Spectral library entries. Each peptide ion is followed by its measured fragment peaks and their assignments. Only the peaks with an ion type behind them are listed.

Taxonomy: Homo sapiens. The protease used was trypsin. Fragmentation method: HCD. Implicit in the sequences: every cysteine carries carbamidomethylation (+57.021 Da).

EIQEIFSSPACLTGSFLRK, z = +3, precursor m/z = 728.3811
101.0717 47 "imm. Q"
102.0556 17 "a1+"
120.0814 78 "imm. F"
129.1028 15 "y1-H2O+"
130.0868 9 "y1-NH3+"
133.0435 10 "imm. C(cam)"
141.1026 9 "PA-CO internal"
147.1134 16 "y1+"
169.0979 12 "PA internal"
215.1398 100 "a2+"
225.1239 28 "b2-H2O+"
230.1147 9 "QE-CO internal"
233.1658 14 "IF-CO internal"
240.0985 12 "QE-H2O internal"
242.1509 13 "IQ internal"
243.1344 25 "b2+"
258.1094 61 "QE internal"
261.1606 9 "IF internal"
329.1286 13 "PAC internal"
353.1831 70 "b3-H2O+"
371.1943 33 "b3+"
482.2269 37 "b4-H2O+"
500.2360 24 "b4+"
541.2959 11 "y9++"
625.3423 95 "y11++"
659.8507 9 "y12-H2O++"
668.8578 46 "y12++"
707.4238 36 "y6+"
712.3738 49 "y13++"
785.9091 83 "y14++"
808.4727 48 "y7+"
842.4515 26 "y15++"
842.9532 30 "y15++ M+1"
897.9683 10 "y16-H2O++"
906.9753 17 "y16++"
907.4750 21 "y16++ M+1"
921.5573 26 "y8+"
962.4988 11 "y17-NH3++"
1081.5901 21 "y9+"
1152.6237 11 "y10+"
1249.6764 48 "y11+"
1336.7054 11 "y12+"
1423.7478 13 "y13+"
Est. probability: 99%

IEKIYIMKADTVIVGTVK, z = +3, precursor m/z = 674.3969
129.1028 100 "y1-H2O+"
130.0870 10 "y1-NH3+"
136.0761 20 "imm. Y"
147.1131 15 "y1+"
215.1397 30 "a2+"
243.1339 14 "b2+"
246.1815 6 "y2+"
347.2291 5 "y3+"
353.2194 8 "b3-H2O+"
371.2304 14 "b3+"
386.2417 6 "y4-H2O+"
390.2391 7 "IYI internal"
404.2509 14 "y4+"
466.3033 8 "b4-H2O+"
484.3153 21 "b4+"
485.3114 8 "y5-H2O+"
503.3208 19 "y5+"
565.8443 8 "y11++"
616.4053 23 "y6+"
631.3628 6 "y12++"
715.4688 9 "y7+"
760.4399 7 "y14-H2O++"
769.4395 6 "y14++"
816.5239 9 "y8+"
931.5500 19 "y9+"
984.5770 7 "y10-H2O+"
1002.5900 33 "y10+"
1130.6954 10 "y11+"
1261.7150 8 "y12+"
Est. probability: 99%

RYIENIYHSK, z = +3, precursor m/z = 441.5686
110.0719 30 "imm. H"
129.1028 18 "y1-H2O+"
130.0867 6 "y1-NH3+"
136.0761 35 "imm. Y"
147.1133 9 "y1+"
216.1346 5 "y2-H2O+"
225.0987 16 "HS internal"
234.1456 21 "y2+"
267.6379 8 "y4++"
273.1351 7 "YH-CO internal"
292.1775 9 "a2+"
301.1302 49 "YH internal"
320.1724 34 "b2+"
324.1795 5 "y5++"
353.1937 12 "y3-H2O+"
371.2045 36 "y3+"
388.1624 12 "YHS internal"
405.2615 26 "a3+"
414.2112 5 "IYH internal"
433.2569 81 "b3+"
435.8918 14 "prec-NH3+++"
516.2586 13 "y4-H2O+"
534.2650 65 "y4+"
562.3003 71 "b4+"
647.3528 18 "y5+"
648.3511 18 "a5+"
658.3364 8 "b5-H2O+"
659.3192 14 "b5-NH3+"
676.3425 100 "b5+"
744.3724 6 "y6-NH3+"
772.3966 6 "b6-NH3+"
789.4262 12 "b6+"
873.4081 5 "y7-NH3+"
952.4867 5 "b7+"
Est. probability: 99%